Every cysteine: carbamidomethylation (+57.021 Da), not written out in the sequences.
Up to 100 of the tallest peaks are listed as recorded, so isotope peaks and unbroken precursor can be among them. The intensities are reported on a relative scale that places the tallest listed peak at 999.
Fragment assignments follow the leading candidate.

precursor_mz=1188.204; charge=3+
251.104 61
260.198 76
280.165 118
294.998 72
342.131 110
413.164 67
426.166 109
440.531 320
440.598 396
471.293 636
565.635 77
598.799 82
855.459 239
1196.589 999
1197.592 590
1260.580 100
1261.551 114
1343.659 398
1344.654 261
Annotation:
- y2, 260.198
- y4, 471.293
- y11, 1196.589
- y11^2+, 598.799
- y12, 1343.659
- internal-PED, 342.131
- internal-PEDA, 413.164
- internal-YFD, 426.166
- y11 iso1, 1197.592
- y12 iso1, 1344.654
Candidates:
  KVQTDDGSDAGWEEYFDYIFPEDAANQPNLK (about even, 60%)
  something else (about even, 40%)
Precursor neutral mass: 3561.590 Da

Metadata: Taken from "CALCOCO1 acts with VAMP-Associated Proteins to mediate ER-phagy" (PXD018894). The material is from Homo sapiens. Experimental condition: strain: Flp-In T-REx HEK293; material: cell lysate; genotype: stable expression of EGFP-CALCOCO1; treatment: bait: EGFP-CALCOCO1; extract: GFP immunoprecipitate. The proteins had been digested by trypsin. The instrument was Q Exactive, and the fragmentation method was HCD.